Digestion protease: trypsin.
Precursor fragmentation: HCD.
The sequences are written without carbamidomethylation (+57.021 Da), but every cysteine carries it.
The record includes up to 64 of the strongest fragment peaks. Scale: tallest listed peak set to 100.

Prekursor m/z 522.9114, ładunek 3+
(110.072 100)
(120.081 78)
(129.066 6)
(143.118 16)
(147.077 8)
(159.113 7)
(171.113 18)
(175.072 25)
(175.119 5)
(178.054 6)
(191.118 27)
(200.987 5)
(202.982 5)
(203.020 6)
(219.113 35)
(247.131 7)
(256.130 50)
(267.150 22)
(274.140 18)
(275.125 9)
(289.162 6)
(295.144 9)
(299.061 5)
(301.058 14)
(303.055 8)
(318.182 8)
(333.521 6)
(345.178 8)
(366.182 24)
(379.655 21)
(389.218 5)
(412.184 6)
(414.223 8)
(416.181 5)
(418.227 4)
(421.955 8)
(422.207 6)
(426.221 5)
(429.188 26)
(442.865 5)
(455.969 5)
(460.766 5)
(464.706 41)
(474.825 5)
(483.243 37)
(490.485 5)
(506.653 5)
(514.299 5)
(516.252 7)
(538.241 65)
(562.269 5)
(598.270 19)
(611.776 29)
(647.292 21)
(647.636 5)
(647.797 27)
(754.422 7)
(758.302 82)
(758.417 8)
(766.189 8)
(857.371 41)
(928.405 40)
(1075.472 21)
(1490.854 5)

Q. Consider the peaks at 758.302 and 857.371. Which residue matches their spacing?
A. Taking the difference yields 99.069, in agreement with valine (V), residue mass 99.068.

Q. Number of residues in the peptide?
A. Number of residues: 15.

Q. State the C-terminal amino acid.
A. Residue: arginine (R).

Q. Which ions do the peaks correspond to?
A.
175.119 y1
289.162 y3
426.221 y4
483.243 y5
598.270 y6
758.302 y7
379.655 y7²⁺
857.371 y8
429.188 y8²⁺
928.405 y9
464.706 y9²⁺
1075.472 y10
538.241 y10²⁺
611.776 y11²⁺
647.292 y12²⁺
175.072 b2
274.140 b3
345.178 b4
256.130 b3-H2O
147.077 a2
143.118 VA-CO internal
171.113 VA internal
191.118 AF-CO internal
219.113 AF internal
267.150 FF-CO internal
295.144 FF internal
318.182 VAF internal
366.182 AFF internal
110.072 Imm-H
120.081 Imm-F
647.797 y12²⁺ M+1

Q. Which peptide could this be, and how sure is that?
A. SSVAFFAVCDGHGGR
P(correct): 99%

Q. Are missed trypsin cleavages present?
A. No site was missed.

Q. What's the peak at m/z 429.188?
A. The peak at m/z 429.188 is assigned to y8²⁺, which represents the last 8 residues (VCDGHGGR), charge 2+.

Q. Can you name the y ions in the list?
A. y1, y3, y4, y5, y6, y7, y8, y9, y10, y11 and y12.

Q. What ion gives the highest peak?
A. What appears at m/z 110.072 is Imm-H, namely the immonium ion of histidine.